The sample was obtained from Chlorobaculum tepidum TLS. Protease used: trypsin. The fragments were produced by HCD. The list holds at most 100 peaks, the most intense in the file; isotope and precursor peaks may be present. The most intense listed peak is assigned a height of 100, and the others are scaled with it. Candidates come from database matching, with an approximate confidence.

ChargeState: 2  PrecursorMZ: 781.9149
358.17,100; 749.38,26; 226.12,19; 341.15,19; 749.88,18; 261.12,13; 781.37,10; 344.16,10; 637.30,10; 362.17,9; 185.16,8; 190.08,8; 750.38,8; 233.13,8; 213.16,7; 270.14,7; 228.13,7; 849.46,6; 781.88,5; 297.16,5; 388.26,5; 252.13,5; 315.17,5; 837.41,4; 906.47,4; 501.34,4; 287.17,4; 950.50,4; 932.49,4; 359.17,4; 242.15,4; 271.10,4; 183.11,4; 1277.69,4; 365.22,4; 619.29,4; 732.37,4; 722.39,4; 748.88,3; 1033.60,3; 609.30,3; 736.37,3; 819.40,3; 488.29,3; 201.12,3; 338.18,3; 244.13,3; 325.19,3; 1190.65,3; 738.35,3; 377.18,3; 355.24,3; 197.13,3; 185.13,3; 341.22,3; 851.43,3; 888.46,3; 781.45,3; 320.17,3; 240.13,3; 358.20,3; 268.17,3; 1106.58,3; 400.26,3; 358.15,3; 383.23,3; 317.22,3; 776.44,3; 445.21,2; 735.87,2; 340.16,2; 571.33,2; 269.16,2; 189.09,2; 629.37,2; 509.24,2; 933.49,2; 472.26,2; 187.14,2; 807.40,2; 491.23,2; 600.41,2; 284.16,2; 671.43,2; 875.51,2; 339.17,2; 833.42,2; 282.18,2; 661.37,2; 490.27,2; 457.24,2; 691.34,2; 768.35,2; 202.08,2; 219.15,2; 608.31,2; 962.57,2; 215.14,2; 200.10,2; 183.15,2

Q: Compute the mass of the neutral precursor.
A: M = (m/z − 1.00728) × 2 = 1561.815 Da.

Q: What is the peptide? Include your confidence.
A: VTPYTFGALVGVPAGN (0.99)

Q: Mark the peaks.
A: 183.11 b2-H2O, 190.08 y2, 201.12 b2, 226.12 internal PAG, 242.15 internal GAL, 261.12 y3, 268.17 internal VPA, 325.19 internal GVPA, 340.16 y4-H2O, 341.15 y4-NH3, 341.22 internal GALV, 344.16 internal TPY-H2O, 358.17 y4, 359.17 y4 isotope, 362.17 internal TPY, 377.18 internal TFGA, 457.24 y5, 509.24 internal PYTF, 637.30 internal PYTFGA, 691.34 b6-H2O, 819.40 b8-H2O, 837.41 b8, 932.49 b9-H2O, 933.49 b9-H2O isotope, 950.50 b9, 1106.58 b11